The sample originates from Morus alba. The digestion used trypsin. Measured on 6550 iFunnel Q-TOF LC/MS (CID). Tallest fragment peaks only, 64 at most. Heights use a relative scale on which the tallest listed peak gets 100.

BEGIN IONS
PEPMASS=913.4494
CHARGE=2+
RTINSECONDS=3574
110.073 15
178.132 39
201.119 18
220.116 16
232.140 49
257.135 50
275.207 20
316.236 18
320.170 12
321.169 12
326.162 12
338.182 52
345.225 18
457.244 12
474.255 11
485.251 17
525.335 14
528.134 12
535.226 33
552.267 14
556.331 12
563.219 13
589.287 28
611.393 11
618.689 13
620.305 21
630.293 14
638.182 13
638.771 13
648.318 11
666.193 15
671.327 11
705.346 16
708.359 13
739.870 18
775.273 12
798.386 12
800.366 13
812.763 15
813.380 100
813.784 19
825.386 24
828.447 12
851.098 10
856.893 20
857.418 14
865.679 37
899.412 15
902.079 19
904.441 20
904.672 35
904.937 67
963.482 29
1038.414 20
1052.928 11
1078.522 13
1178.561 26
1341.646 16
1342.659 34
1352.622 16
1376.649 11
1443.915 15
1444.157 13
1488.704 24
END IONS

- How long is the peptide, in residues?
  Length: 15 residues.

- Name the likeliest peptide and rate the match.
  ISHFYTNFQVDEIGR (firm, 99%)

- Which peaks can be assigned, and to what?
  y_2 232.140, y_3 345.225, y_5 589.287, y_8 963.482, y_10 1178.561, y_11 1341.646, y_11(2+) 671.327, y_12 1488.704, y_13(2+) 813.380, y_14(2+) 856.893, b_3 338.182, b_4 485.251, b_5 648.318, b_11 1352.622, y_4-17 457.244, b_3-18 320.170, b_5-18 630.293, prec-18(2+) 904.441, prec-17(2+) 904.937, int. SHFY 535.226, H immonium 110.073

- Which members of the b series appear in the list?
  b3, b4, b5 and b11.

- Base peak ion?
  It is y_13(2+) at m/z 813.380: the last 13 residues (HFYTNFQVDEIGR), charge 2+.

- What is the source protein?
  ATP synthase subunit alpha (atp1, A0A411GRW3, Morus notabilis), residues 18 to 32.

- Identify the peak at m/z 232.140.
  m/z 232.140: y_2, the last 2 residues (GR), charge 1+.